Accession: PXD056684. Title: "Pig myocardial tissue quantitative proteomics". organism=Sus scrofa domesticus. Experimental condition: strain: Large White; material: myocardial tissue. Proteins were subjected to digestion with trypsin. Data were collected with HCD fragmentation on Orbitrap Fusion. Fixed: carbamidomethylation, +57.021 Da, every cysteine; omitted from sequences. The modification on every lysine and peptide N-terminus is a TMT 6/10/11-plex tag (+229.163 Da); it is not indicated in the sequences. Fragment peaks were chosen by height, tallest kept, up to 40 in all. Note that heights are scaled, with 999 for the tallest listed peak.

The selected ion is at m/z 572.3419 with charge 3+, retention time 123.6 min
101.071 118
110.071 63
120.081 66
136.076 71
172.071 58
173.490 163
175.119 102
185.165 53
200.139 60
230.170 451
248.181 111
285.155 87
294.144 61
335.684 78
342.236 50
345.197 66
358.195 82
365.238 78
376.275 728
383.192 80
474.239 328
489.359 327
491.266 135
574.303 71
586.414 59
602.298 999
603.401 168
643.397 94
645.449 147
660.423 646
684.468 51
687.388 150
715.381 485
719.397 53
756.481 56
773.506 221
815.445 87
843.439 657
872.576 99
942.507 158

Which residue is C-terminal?
K = lysine.

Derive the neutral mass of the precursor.
M = (m/z − 1.00728) × 3 = 1714.004 Da.

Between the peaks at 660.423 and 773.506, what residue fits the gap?
It works out to 113.083, which fits leucine or isoleucine (L/I) (residue mass 113.084).

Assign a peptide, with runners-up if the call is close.
EDQIQVIGNLK
Estimated probability: 98%

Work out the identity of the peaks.
101.07 -> Imm-Q | 172.07 -> GN internal | 230.17 -> intact tag | 285.16 -> IGN internal | 376.28 -> y1 | 474.24 -> b2 | 489.36 -> y2 | 574.30 -> a3 | 602.30 -> b3 | 603.40 -> y3 | 643.40 -> y4-NH3 | 660.42 -> y4 | 687.39 -> a4 | 715.38 -> b4 | 756.48 -> y5-NH3 | 773.51 -> y5 | 815.45 -> a5 | 843.44 -> b5 | 872.58 -> y6 | 942.51 -> b6

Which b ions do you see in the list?
b2, b3, b4, b5 and b6.

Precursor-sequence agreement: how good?
Expected m/z 572.3416; deviation +0.5 ppm.

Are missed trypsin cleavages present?
Missed cleavages: none.

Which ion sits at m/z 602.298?
That's b3 at m/z 602.298, in other words the first 3 residues (EDQ), charge 1+.